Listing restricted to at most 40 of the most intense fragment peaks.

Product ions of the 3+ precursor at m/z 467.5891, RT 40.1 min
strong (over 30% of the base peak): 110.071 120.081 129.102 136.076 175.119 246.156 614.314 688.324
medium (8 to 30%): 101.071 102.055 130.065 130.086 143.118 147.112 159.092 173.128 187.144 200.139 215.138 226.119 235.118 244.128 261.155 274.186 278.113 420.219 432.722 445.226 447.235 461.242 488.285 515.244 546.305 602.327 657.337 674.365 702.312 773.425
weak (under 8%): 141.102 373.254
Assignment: KEEQVIQVWNK [99%]
Molecular formula: C63H101N17O19; Precursor mass error: -0.4 ppm; Matched intensity: 31%; Protein: Protein PRRC2C (PRRC2C, Q9Y520); Stretches of unproven order: K1-Q4
Peak identities:
| m/z | ion |
|---|---|
| 129.102 | y_1-H2O |
| 614.314 | b_5 |
| 147.112 | y_1 |
| 101.071 | immonium Q |
| 447.235 | y_3 |
| 261.155 | y_2 |
| 674.365 | y_5 |
| 546.305 | y_4 |
| 657.337 | y_5-NH3 |
| 130.086 | y_1-NH3 |
| 515.244 | b_4 |
| 102.055 | immonium E |
| 159.092 | immonium W |
| 244.128 | y_2-NH3 |

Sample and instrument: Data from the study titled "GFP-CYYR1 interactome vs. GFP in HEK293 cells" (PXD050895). The biological source of the sample is Homo sapiens. Sample details: strain: HEK293; material: cell lysate; extract: GFP-Trap affinity pull-down. Proteins were digested with trypsin. Peptides were fragmented with HCD and the spectra were recorded on Q Exactive HF-X.